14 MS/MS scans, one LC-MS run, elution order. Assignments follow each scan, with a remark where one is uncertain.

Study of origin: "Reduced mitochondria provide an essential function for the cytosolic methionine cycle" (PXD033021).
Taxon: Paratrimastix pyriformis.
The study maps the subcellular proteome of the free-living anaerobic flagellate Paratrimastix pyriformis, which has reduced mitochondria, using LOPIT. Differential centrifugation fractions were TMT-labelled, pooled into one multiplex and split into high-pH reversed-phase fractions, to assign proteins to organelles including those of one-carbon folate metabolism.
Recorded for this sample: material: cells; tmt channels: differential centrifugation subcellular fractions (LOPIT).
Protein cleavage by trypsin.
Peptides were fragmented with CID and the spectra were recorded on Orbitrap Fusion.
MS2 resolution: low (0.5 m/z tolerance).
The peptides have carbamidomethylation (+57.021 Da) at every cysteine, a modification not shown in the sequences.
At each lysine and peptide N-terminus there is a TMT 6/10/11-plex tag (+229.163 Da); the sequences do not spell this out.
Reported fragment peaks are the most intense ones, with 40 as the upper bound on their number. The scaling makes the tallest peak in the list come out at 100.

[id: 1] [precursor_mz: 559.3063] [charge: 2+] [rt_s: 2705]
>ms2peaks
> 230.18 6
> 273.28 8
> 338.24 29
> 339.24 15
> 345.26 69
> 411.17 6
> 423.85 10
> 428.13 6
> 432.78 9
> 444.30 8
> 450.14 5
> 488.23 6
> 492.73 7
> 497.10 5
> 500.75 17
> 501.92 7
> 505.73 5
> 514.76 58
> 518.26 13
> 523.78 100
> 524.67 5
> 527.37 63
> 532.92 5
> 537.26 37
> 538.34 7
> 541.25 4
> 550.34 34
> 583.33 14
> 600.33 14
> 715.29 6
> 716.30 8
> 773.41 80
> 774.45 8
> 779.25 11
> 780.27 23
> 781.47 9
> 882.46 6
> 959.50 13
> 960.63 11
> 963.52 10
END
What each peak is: y5 = 518.26, y7 +VR = 773.41, b1 +D = 345.26, b2 +V = 444.30, b3 +R = 600.33, b7++ = 514.76, b3-NH3 = 583.33, b6-NH3 = 882.46, parent-H2O++ = 550.34, y7 isotope = 774.45
Candidates:
1. DVRPTTEA (leaning, 80%)

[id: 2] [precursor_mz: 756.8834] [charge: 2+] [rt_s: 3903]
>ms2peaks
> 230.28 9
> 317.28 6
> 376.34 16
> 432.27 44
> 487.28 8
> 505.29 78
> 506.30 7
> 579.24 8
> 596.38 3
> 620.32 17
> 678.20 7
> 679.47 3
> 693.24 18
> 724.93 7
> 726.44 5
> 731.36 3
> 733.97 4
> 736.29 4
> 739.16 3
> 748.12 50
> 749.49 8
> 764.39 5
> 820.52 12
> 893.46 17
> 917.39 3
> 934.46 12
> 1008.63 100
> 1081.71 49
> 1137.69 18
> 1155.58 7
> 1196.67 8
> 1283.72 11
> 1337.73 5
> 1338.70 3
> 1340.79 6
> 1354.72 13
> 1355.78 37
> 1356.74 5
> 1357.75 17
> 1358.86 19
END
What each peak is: y1 +K = 376.34, y5 = 893.46, y6 +D = 1008.63, b3 +M(ox)QD = 620.32, b7 = 1137.69, y2 or b2 = 505.29, parent-H2O++ = 748.12
Candidates:
1. M(ox)QDNHHEK (doubtful, 25%)

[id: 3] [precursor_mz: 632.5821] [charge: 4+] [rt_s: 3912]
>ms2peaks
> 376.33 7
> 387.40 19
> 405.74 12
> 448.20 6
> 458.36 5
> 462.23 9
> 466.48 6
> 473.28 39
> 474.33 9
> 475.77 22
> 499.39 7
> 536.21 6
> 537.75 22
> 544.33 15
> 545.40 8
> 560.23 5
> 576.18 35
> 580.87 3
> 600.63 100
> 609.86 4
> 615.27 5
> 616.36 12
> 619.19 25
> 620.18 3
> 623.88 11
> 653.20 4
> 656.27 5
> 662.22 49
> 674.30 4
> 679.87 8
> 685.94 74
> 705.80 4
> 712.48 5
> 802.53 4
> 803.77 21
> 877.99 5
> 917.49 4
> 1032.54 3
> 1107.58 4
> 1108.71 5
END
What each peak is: none made
Candidates: no confident match

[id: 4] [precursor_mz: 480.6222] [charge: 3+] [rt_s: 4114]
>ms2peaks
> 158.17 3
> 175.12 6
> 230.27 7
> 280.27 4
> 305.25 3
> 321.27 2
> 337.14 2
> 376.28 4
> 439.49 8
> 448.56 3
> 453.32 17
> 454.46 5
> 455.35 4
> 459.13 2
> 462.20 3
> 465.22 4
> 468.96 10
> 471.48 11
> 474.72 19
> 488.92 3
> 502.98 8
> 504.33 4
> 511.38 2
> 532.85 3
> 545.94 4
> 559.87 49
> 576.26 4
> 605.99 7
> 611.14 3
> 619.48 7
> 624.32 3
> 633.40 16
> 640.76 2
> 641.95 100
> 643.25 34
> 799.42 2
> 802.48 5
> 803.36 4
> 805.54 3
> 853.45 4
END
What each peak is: y1 +R = 175.12, y8 = 853.45, b5++ = 453.32, b6++ +V = 502.98, b7++ +N = 559.87, b8++ +F = 633.40, y1-NH3 = 158.17, y2-NH3 = 305.25, parent-H2O+++ = 474.72
Candidates:
1. KGGGFVNFR (leaning, 75%)

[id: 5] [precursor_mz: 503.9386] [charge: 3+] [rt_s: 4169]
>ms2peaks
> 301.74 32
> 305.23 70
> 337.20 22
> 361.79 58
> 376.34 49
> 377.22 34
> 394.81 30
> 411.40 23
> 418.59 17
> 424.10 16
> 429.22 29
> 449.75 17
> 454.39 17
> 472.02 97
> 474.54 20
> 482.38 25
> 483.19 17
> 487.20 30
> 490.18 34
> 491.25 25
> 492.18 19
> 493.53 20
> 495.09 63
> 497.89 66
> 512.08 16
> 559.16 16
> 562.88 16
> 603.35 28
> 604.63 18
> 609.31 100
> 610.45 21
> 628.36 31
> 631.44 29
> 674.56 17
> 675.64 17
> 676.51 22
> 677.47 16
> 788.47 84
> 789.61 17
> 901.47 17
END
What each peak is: y4 = 512.08, y5 +P = 609.31, y5++ = 305.23, y6++ +L = 361.79, b5 = 788.47, b5++ = 394.81, b6 +L = 901.47, parent-H2O+++ = 497.89, y5 isotope = 610.45, b5 isotope = 789.61
Candidates:
1. FPQADLPAHER (fairly confident, 90%)
Modifications: only the fixed ones
Elemental formula: C65[13C]4H105N18[15N]O19
Protein match: E3 ubiquitin-protein ligase HECTD1 (PAPYR_4196, A0ABQ8UR21)

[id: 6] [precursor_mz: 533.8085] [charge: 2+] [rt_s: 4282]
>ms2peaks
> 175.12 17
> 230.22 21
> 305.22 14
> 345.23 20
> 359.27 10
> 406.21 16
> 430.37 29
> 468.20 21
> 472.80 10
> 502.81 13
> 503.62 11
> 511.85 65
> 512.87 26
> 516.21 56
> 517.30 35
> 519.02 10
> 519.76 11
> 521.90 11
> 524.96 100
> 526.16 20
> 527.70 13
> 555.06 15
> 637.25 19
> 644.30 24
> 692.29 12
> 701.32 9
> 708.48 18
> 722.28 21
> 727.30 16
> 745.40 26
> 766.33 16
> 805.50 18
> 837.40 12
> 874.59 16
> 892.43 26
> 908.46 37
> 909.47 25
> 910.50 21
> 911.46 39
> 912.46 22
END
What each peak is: y1 +R = 175.12, y5 = 637.25, y6 +E = 766.33, b4 = 644.30, b5 +T = 745.40, b6 +F = 892.43, b5-H2O = 727.30, parent-H2O++ = 524.96
Candidates:
1. AETITFR (leaning, 80%)

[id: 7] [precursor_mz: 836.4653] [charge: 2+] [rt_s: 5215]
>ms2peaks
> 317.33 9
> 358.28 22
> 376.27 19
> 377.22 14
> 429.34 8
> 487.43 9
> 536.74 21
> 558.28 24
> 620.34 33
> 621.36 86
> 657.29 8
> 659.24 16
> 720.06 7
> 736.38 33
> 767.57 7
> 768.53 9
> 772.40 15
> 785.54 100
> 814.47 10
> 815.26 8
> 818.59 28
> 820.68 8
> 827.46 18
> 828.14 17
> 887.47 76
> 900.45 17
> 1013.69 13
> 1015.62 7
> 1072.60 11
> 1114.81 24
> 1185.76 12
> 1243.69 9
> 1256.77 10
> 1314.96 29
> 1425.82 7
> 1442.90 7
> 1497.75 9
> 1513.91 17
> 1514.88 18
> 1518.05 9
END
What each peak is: none made
Candidates: no confident match

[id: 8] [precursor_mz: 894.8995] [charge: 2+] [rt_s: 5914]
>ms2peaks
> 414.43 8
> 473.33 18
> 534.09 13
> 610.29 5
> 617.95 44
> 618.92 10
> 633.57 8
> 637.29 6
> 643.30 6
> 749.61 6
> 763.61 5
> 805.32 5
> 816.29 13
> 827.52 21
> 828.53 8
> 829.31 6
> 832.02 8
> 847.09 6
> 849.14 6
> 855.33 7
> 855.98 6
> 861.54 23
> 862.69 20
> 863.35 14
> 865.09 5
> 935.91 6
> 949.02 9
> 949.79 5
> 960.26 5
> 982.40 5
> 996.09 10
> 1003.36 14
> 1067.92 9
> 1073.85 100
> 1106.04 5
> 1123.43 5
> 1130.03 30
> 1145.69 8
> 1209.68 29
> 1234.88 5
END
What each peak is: y4 = 534.09, b5 = 749.61, y6-H2O = 805.32, y7-NH3 = 863.35
Candidates:
1. GDSLFCGCEEMVR (tentative, 60%)

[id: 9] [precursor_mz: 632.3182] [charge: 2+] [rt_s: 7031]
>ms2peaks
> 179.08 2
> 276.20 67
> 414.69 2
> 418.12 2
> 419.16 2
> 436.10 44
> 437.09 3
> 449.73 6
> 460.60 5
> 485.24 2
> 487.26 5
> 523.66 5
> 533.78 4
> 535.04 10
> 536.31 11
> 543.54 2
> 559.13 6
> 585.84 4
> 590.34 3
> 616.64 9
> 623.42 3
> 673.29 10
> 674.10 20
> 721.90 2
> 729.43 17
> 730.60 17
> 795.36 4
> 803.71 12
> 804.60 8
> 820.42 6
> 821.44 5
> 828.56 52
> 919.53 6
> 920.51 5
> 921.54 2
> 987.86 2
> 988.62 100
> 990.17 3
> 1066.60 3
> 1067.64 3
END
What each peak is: y1 +C = 179.08, y2 +P = 276.20, y3 +C = 436.10, y4 +V = 535.04, b4 = 616.64, b5 +I = 729.43, b6 +V = 828.56, b7 +C = 988.62, y3-H2O = 418.12, b8-H2O = 1067.64, a3 = 487.26, parent-H2O++ = 623.42, y3 isotope = 437.09
Candidates:
1. GLDTIVCPC (fairly confident, 90%)
Modifications: only the fixed ones
Elemental formula: C50[13C]4H91N12[15N]O17S2
Protein match: Mercury methyltransferase HgcAB (PAPYR_7512, A0ABQ8UI74)

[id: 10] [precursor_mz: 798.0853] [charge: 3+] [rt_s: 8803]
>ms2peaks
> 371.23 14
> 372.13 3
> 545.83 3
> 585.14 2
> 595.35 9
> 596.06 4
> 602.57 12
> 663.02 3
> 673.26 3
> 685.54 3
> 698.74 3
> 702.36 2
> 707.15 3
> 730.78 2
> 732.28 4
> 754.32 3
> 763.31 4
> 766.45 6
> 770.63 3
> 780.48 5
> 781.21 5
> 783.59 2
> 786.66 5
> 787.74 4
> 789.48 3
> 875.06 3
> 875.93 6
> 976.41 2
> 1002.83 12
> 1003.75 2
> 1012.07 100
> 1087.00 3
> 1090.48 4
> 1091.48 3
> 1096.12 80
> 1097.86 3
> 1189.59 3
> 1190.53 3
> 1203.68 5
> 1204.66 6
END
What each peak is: y4 = 371.23, y11 = 1203.68, y11++ = 602.57, b6 = 976.41, b7 +N = 1090.48, b8 +V = 1189.59, b8++ = 595.35, b15-H2O++ = 1002.83, y4 isotope = 372.13, b7 isotope = 1091.48
Candidates:
1. EIIEDFNVPPHTWTLPAPS (fairly confident, 85%)
Modifications: only the fixed ones
Elemental formula: C109[13C]4H167N24[15N]O32
Protein match: Delta-1-pyrroline-5-carboxylate dehydrogenase 12A1 (PAPYR_7217, A0ABQ8UDH5)

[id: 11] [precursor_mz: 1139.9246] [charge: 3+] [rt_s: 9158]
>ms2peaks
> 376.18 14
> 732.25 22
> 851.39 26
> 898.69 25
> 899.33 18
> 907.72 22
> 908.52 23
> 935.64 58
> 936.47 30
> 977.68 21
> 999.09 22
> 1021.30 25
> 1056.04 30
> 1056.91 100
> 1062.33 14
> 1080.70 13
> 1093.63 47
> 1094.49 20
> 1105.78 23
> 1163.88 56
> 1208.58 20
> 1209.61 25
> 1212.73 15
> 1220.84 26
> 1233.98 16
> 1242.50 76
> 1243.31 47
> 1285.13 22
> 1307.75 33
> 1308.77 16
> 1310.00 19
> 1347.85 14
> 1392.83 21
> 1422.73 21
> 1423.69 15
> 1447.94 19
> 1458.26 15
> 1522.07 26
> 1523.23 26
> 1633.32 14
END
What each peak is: y5 = 851.39, y7 +NQ = 1093.63, y8 +D = 1208.58, y9 +V = 1307.75, y10 +D = 1422.73, y19++ = 1242.50, b6 = 935.64, b11++ = 732.25, b13++ +WF = 898.69, b16++ +TVD = 1056.04, b17++ +V = 1105.78, b24++ = 1522.07, a6 = 907.72, b6 isotope = 936.47, y7 isotope = 1094.49, y9 isotope = 1308.77, y10 isotope = 1423.69
Candidates:
1. REPLPLPPGFEWFTVDVDNQSEMQK (fairly confident, 90%)
Modifications: only the fixed ones
Elemental formula: C150[13C]8H239N35[15N]2O45S
Protein match: Glycylpeptide N-tetradecanoyltransferase (PAPYR_2788, A0ABQ8UR11)

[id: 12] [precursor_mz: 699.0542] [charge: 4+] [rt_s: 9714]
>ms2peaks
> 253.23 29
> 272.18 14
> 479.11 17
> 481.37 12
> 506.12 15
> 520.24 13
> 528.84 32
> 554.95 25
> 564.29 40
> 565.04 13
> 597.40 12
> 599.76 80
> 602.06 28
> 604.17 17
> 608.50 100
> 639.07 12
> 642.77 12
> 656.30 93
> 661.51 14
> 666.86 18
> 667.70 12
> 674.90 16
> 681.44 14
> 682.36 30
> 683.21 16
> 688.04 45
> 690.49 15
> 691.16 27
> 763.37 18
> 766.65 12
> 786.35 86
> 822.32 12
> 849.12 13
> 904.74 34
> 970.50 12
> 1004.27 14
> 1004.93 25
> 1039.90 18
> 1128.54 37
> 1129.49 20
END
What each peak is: none made
Candidates: unknown

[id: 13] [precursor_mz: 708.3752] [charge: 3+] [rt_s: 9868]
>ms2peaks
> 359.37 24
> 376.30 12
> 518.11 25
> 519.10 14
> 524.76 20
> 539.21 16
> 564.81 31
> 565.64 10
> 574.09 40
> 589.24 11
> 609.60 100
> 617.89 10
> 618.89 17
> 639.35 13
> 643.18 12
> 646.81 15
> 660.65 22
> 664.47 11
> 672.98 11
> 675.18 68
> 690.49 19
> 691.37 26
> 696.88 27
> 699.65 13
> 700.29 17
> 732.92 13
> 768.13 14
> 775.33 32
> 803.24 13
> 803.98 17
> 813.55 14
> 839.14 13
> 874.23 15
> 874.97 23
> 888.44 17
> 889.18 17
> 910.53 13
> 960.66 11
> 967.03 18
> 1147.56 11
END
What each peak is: y4 = 518.11, y5 +A = 589.24, y7 +DA = 775.33, y8 +I = 888.44, y11 +TSA = 1147.56, b1 +E = 359.37, b4 +LLD = 700.29, b5 +L = 813.55, b10++ = 675.18, b12++ +DA = 768.13, b9-H2O++ = 609.60, y11++ or b8-H2O++ = 574.09
Candidates:
1. ELLDLYTSAIDAADLDR (confident, 99%)
Modifications: only the fixed ones
Elemental formula: C90[13C]4H152N21[15N]O33
Protein match: 18S rRNA aminocarboxypropyltransferase (PAPYR_6511, A0ABQ8UEX8)

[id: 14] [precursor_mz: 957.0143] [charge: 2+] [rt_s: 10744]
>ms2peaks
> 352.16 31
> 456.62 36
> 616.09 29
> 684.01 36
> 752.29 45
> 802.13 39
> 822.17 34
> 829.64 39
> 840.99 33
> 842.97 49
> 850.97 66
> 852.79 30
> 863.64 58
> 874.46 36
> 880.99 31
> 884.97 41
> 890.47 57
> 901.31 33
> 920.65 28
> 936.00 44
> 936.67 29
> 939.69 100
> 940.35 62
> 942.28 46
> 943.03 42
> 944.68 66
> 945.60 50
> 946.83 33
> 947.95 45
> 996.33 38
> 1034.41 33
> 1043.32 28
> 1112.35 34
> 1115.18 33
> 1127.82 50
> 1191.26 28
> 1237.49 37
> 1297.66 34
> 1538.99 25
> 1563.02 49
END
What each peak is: none made
Candidates: not identified